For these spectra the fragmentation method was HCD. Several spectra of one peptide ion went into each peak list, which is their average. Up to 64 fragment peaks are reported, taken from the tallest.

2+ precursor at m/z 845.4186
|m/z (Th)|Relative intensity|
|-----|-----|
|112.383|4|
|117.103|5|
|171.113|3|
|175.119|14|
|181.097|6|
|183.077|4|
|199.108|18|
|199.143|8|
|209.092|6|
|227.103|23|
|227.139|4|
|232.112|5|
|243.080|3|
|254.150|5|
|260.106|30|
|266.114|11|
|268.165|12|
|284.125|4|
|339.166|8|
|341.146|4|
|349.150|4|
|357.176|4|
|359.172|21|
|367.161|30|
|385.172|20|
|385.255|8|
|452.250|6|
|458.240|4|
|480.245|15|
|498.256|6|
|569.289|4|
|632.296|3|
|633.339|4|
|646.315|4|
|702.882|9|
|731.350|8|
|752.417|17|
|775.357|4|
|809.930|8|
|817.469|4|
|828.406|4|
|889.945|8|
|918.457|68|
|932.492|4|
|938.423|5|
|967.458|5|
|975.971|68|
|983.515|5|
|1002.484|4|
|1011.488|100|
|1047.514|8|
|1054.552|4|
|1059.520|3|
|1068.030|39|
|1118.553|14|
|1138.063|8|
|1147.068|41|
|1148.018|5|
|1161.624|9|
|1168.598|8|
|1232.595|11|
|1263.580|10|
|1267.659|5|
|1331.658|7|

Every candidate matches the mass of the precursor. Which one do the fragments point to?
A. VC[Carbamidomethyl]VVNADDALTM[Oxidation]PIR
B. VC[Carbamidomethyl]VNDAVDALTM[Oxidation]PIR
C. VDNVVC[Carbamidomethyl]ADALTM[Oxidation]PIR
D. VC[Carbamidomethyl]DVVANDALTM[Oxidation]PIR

Choice A, VC[Carbamidomethyl]VVNADDALTM[Oxidation]PIR. Ion matches (b and y): 12 for A, 8 for B, 5 for C and 6 for D.

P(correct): 0.99
Peak identities:
175.119 y_1
232.112 a_2
260.106 b_2
359.172 b_3
385.255 y_3
458.240 b_4
633.339 y_5
817.469 y_7
932.492 y_8
983.515 y_9-CH4SO
1047.514 y_9
1054.552 y_10-CH4SO
1118.553 y_10
1168.598 y_11-CH4SO
1232.595 y_11
1267.659 y_12-CH4SO
1331.658 y_12